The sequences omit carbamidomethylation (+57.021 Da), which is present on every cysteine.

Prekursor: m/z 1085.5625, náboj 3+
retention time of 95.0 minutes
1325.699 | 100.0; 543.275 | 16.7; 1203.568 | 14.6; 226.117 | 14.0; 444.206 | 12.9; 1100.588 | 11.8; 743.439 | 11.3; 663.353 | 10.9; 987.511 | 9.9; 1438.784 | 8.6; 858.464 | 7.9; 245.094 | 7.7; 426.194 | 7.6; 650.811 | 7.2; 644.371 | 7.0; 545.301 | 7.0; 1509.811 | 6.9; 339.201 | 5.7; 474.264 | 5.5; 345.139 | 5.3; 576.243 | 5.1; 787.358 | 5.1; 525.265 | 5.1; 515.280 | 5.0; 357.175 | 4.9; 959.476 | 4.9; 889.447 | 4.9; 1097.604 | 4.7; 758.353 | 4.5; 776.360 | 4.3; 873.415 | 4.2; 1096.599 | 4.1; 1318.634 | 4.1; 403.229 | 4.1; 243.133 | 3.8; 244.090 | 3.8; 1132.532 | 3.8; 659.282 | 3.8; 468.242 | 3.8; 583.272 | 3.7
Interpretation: VTGADVPM[Oxidation]PYATVLENAALPQLEDVVAAVER (prob. 99%)
Error: +3.6 ppm; Matched intensity: 83%; Bond coverage: 15 of 30; Species: Phaeodactylum tricornutum; Order taken from the database: V1-D5, P7-M8, P9-V13, L14-A17, P20-Q21, V29-R31
Assigned peaks: {"y12": 1325.70, "b6": 543.28, "int. PQ": 226.12, "b5": 444.21, "y10": 1100.59, "y7": 743.44, "y12 2+": 663.35, "y9": 987.51, "y13": 1438.78, "y8": 858.46, "int. PM[Oxidation]": 245.09, "b5-H2O": 426.19, "y6": 644.37, "y5": 545.30, "y14": 1509.81, "int. LPQ": 339.20, "y4": 474.26, "int. TGAD": 345.14, "int. PM[Oxidation]PYA": 576.24, "b8": 787.36, "b6-H2O": 525.27, "a6": 515.28, "int. LEN": 357.18, "b13": 1318.63, "y3": 403.23, "int. LE": 243.13, "int. EN": 244.09, "int. PQLE": 468.24, "int. PQLED": 583.27}

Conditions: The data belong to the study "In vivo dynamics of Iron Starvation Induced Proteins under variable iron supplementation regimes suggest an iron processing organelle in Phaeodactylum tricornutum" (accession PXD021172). The sample under study is from Phaeodactylum tricornutum. The sample: material: cells. Protease used: trypsin. MS instrument: Q Exactive Plus.